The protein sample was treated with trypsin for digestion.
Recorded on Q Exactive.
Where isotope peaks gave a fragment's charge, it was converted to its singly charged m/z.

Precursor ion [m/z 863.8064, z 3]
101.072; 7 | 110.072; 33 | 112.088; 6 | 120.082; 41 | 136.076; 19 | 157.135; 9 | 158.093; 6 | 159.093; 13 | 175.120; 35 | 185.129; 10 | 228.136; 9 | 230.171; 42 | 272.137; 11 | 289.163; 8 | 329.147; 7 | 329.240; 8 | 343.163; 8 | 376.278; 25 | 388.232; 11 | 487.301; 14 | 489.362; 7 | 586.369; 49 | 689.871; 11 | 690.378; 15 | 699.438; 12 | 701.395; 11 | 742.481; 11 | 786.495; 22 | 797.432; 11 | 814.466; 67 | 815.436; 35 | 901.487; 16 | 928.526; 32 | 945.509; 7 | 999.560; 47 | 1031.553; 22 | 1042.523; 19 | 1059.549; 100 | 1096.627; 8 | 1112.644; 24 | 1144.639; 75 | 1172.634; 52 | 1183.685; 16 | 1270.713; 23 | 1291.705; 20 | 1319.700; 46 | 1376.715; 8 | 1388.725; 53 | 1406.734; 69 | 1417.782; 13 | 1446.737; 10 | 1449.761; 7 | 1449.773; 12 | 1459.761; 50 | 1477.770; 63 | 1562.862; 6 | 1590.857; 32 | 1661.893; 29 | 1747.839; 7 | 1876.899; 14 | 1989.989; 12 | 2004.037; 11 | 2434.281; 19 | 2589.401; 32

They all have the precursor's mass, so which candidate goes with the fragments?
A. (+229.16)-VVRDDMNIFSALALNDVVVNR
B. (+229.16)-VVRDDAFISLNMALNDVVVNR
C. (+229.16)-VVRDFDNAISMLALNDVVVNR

Option A: (+229.16)-VVRDDMNIFSALALNDVVVNR. Match counts for b and y ions: 25 for A, 15 for B and 16 for C.

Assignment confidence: 0.99
Ions assigned: 175.120 is y1, 289.163 is y2, 388.232 is y3, 487.301 is y4, 586.369 is y5, 701.395 is y6, 815.436 is y7, 928.526 is y8, 999.560 is y9, 1112.644 is y10, 1183.685 is y11, 1270.713 is y12, 1417.782 is y13, 329.240 is b1, 699.438 is b4, 814.466 is b5, 945.509 is b6, 1059.549 is b7, 1172.634 is b8, 1319.700 is b9, 1406.734 is b10, 1477.770 is b11, 1590.857 is b12, 1661.893 is b13, 2004.037 is b16, 158.093 is y1-NH3, 272.137 is y2-NH3, 797.432 is b5-NH3, 1042.523 is b7-NH3, 1388.725 is b10-H2O, 1459.761 is b11-H2O, 1031.553 is a7, 1144.639 is a8, 1291.705 is a9, 1449.773 is a11, 1562.862 is a12, 2589.401 is prec, 157.135 is internal AL-CO, 185.129 is internal AL, 228.136 is internal NI, 329.147 is internal NDV, 343.163 is internal LND, 112.088 is imm. R-NH3, 120.082 is imm. F, 230.171 is cleaved tag